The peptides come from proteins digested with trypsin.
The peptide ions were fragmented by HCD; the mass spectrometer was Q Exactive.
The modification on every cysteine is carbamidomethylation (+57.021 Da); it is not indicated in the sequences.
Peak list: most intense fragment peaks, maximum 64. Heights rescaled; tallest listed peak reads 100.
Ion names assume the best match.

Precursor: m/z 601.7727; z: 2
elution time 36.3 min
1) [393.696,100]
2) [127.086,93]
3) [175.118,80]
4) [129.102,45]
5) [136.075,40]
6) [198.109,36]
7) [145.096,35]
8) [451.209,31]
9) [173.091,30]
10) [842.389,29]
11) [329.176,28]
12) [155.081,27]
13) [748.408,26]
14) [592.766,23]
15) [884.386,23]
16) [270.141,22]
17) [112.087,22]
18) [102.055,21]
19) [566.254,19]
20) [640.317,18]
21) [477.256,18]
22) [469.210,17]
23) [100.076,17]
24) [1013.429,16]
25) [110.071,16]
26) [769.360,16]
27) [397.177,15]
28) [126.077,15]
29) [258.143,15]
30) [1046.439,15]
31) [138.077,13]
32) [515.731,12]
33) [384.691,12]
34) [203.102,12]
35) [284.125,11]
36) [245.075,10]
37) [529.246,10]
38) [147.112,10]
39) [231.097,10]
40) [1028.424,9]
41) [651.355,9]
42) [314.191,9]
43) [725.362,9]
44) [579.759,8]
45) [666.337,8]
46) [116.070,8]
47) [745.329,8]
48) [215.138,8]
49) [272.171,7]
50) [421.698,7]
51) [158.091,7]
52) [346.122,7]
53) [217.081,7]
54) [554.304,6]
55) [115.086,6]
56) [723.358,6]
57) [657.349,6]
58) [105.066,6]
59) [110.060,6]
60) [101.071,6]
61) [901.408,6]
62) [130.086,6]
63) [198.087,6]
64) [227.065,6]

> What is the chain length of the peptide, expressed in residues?
Its length is 9 residues.

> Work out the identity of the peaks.
102.055: Imm-E, 112.087: Imm-R-NH3, 136.075: Imm-Y, 145.096: a2, 155.081: b2-H2O, 158.091: y1-NH3, 173.091: b2, 175.118: y1, 203.102: int TE-CO, 217.081: int ED-CO, 227.065: int ED-H2O, 231.097: int TE, 245.075: int ED, 284.125: b3-H2O, 314.191: y2-NH3, 329.176: y4²⁺, 346.122: int TED, 384.691: y5-H2O²⁺, 393.696: y5²⁺, 451.209: y6²⁺, 477.256: y3-NH3, 515.731: y7²⁺, 566.254: y8²⁺, 592.766: prec-H2O²⁺, 640.317: y4-NH3, 657.349: y4, 769.360: y5-NH3, 884.386: y6-NH3, 901.408: y6, 1013.429: y7-NH3, 1028.424: b8

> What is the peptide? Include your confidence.
ATEDEYYRR - confident

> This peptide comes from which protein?
Cystatin-S (CST4, P01036, Homo sapiens), residues 58 to 66; it is shared, with other genes numbering 1.

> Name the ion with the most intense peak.
m/z 393.696 is y5²⁺: the last 5 residues (EYYRR), charge 2+.

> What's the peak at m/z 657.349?
Identity of m/z 657.349: y4 - the last 4 residues (YYRR), charge 1+.